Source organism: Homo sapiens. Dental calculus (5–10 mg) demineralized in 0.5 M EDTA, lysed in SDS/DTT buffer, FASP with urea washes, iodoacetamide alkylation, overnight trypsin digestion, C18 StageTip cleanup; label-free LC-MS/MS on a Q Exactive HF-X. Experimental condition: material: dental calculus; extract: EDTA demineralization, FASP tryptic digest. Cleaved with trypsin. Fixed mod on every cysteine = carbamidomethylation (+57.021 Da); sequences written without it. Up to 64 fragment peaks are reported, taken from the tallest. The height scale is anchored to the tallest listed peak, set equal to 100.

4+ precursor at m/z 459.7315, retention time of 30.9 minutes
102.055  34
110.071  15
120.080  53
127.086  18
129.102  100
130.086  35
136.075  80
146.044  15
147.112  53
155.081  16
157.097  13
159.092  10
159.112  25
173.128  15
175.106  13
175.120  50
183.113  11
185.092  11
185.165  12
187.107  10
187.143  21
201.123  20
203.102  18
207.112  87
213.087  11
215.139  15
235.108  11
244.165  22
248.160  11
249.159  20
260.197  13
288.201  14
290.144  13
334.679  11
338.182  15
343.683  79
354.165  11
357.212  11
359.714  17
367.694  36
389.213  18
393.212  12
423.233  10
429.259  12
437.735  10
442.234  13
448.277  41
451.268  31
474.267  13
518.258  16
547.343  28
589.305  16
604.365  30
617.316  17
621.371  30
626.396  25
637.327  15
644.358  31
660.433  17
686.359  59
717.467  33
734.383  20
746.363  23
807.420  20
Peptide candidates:
  YKTPEEDVKEVEVDR (prob. 0.99)
Modifications: none | Precursor mass error: +1.1 ppm | Matched intensity: 17% | Bond coverage: 8 of 14 | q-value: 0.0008 | Taxon: Homo sapiens | Observed mass: 1834.897 Da | Order not fixed by the main ion series: Y1-T3, P4-V8
Peak annotations: immonium Y 136.075, y(1) 175.120, immonium E 102.055, y(6) 746.363, y(3) 389.213, y(5) 617.316, y(4) 518.258, y(2) 290.144, b(3) 393.212, y(7)^2+ 437.735